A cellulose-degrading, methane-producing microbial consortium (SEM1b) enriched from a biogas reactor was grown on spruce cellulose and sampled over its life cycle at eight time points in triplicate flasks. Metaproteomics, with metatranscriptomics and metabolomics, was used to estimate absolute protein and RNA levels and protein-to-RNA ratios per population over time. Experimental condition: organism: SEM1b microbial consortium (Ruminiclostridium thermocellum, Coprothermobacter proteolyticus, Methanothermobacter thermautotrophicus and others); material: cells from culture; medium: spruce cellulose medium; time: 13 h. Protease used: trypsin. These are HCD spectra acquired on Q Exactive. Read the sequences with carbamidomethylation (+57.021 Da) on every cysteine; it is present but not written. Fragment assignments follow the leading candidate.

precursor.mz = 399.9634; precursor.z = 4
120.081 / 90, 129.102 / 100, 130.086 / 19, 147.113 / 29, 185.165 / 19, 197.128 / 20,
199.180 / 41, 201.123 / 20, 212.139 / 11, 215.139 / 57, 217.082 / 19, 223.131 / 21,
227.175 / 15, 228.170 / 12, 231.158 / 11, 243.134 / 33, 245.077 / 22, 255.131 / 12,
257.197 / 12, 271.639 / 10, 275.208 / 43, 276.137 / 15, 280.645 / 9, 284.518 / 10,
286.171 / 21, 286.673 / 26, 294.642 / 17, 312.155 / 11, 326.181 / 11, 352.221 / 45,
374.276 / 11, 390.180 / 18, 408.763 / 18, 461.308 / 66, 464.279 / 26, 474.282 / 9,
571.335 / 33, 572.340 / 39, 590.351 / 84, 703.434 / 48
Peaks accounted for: F immonium 120.08 | y1-H2O 129.10 | y1-NH3 130.09 | y1 147.11 | int. LL-CO 199.18 | b2-CH4SO 212.14 | int. EL-CO 215.14 | int. ES 217.08 | int. LL 227.18 | int. VK 228.17 | y4++ 231.16 | int. EL 243.13 | int. DE 245.08 | y2-H2O 257.20 | y2 275.21 | b2 276.14 | y5-H2O++ 286.67 | b3-CH4SO 326.18 | y6++ 352.22 | y3 374.28 | b3 390.18 | y7++ 408.76 | y4 461.31 | y8-H2O++ 464.28 | y5-H2O 572.34 | y5 590.35 | y6 703.43
Top hit: M(ox)KNFDELLESVKK
Posterior probability: 0.99
Could also be: none close
Modified residues: oxidation on M1 | Precursor error: +1.0 ppm | Share of listed intensity explained: 81% | Cleavages seen: 9 of 12 | Measured neutral mass: 1595.824 Da | Order not shown by the fragments: M1-K2, F4-E6